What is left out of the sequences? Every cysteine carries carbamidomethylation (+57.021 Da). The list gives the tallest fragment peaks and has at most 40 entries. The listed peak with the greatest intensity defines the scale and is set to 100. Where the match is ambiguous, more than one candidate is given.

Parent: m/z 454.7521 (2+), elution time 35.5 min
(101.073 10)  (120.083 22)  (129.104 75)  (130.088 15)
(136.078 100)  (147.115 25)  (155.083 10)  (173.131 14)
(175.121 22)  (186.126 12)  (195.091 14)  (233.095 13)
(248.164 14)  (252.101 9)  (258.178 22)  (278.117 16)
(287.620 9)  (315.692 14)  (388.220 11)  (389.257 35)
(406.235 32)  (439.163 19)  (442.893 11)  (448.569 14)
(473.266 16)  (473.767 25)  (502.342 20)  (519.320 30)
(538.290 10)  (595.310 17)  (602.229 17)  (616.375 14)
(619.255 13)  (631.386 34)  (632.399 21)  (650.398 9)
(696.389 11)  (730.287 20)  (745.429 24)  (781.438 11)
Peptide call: YNEILTR
Estimated probability: 99%
Mods: none; Molecular formula: C40H65N11O13; Theoretical neutral mass: 907.4763 Da; Precursor mass error: +14.6 ppm; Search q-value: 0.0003; Protein: Pyrophosphatase PpaX (ppaX, A0AAW9K5U3); Protein positions: 108-114; Species: Carnobacterium maltaromaticum; Precursor neutral mass: 907.490 Da
What each peak is:
136.08: immonium Y
175.12: y1
278.12: b2
389.26: y3
502.34: y4
631.39: y5
745.43: y6
Probably mixed in: GHEDYQIIGTTK [z=3] - y1 147.12, b2 195.09, y2 248.16, y4 406.24, b4 439.16, y5 519.32, b5 602.23, b6 730.29

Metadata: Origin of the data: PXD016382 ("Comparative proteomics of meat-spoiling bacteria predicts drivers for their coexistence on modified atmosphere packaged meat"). Sample details: material: bacterial cells; medium: meat simulation medium; time: exponential growth phase. The enzyme used for digestion was trypsin. The measurements used Q Exactive HF-X as the mass spectrometer and HCD for fragmentation.